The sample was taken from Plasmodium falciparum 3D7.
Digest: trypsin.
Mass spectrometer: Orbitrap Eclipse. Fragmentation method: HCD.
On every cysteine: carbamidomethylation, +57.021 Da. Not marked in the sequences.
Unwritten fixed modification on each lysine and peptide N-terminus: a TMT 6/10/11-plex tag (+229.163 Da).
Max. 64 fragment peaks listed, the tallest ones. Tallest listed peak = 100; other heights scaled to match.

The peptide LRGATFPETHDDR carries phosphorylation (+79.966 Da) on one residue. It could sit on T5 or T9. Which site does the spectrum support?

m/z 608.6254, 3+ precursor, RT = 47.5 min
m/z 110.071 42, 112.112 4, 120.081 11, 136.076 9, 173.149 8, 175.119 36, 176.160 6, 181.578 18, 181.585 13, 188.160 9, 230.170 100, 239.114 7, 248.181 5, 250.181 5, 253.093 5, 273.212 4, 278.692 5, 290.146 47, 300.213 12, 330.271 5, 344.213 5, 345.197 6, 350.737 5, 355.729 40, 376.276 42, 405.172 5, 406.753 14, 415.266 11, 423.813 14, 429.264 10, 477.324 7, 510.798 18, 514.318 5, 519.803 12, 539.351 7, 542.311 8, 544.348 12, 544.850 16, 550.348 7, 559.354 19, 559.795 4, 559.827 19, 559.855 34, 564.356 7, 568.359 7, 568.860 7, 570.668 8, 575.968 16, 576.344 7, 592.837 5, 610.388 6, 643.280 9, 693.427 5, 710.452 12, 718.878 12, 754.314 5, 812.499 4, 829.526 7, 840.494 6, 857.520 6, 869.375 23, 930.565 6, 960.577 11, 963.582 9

Site assignment: T5 (LRGAT[Phospho]FPETHDDR). The site that agrees with y5 at 643.280 and y7 at 869.375 is T5 and not T9.

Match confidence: near certain, 99%
What each peak is:
175.119 y1
290.146 y2
405.172 y3
643.280 y5
869.375 y7
250.181 b2^2+
278.692 b3^2+
754.314 y6-18
539.351 b3-17
610.388 b4-17
710.452 b5-98
355.729 b5-98^2+
857.520 b6-98
429.264 b6-98^2+
542.311 b8-98^2+
592.837 b9-98^2+
718.878 b11-98^2+
575.968 precursor-98^3+
110.071 imm. H
120.081 imm. F
230.170 tag ion